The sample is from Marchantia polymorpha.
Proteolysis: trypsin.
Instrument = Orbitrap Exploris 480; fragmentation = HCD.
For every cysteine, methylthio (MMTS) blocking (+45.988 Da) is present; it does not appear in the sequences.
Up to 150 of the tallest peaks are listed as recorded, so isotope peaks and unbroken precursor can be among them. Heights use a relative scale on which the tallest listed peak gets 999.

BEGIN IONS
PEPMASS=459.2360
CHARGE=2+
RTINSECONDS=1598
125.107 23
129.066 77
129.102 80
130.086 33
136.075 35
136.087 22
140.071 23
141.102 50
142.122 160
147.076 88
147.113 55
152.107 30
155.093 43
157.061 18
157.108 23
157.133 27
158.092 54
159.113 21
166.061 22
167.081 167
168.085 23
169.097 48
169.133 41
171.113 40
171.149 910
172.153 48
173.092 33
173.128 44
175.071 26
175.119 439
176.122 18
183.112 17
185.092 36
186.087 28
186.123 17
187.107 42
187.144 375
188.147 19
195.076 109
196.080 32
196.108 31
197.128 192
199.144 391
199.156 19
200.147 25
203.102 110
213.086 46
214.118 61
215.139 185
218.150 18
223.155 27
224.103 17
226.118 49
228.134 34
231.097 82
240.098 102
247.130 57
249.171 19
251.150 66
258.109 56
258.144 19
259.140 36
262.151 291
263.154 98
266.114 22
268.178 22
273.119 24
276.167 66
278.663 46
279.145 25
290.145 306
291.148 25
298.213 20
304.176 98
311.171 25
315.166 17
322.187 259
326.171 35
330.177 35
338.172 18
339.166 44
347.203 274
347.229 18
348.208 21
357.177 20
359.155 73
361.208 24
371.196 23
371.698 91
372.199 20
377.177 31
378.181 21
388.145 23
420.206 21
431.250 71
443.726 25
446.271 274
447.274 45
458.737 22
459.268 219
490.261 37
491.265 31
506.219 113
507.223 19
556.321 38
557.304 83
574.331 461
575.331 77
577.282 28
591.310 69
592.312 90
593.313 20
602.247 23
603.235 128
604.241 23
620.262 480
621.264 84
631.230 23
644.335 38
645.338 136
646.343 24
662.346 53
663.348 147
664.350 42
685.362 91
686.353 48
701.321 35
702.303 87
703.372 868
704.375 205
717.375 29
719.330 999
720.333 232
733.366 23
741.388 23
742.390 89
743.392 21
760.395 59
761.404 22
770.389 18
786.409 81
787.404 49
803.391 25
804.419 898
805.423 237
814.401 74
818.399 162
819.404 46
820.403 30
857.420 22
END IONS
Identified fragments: 175.12 [y1 +R], 290.15 [y2 +D], 506.22 [y4 +TD], 620.26 [y5 +N], 719.33 [y6 +V], 818.40 [y7 +V], 199.14 [b2 +VV], 298.21 [b3 +V], 157.11 [y1-18], 158.09 [y1-17], 273.12 [y2-17], 388.15 [y3-17], 602.25 [y5-18], 603.24 [y5-17], 701.32 [y6-18], 702.30 [y6-17], 171.15 [a2], 315.17 [internal VNT], 172.15 [a2 isotope], 176.12 [y1 isotope], 200.15 [b2 isotope], 291.15 [y2 isotope], 507.22 [y4 isotope], 604.24 [y5-17 isotope], 621.26 [y5 isotope], 720.33 [y6 isotope], 819.40 [y7 isotope], 820.40 [y7 2nd isotope]
Candidates:
1. VVVNTDDR (prob. 99%)
PTMs: none
Elemental formula: C37H64N12O15
Monoisotopic mass: 916.4614 Da
Mass error: -4.3 ppm
Intensity explained: 33%
Neutral mass: 916.457 Da
Stretches of unproven order: T5-D6
Likely also present: ITEQVATR, 2+, precursor 459.25. Ions: 215.14 [b2], 276.17 [y2], 347.20 [y3], 446.27 [y4], 574.33 [y5], 703.37 [y6], 743.39 [b7], 804.42 [y7]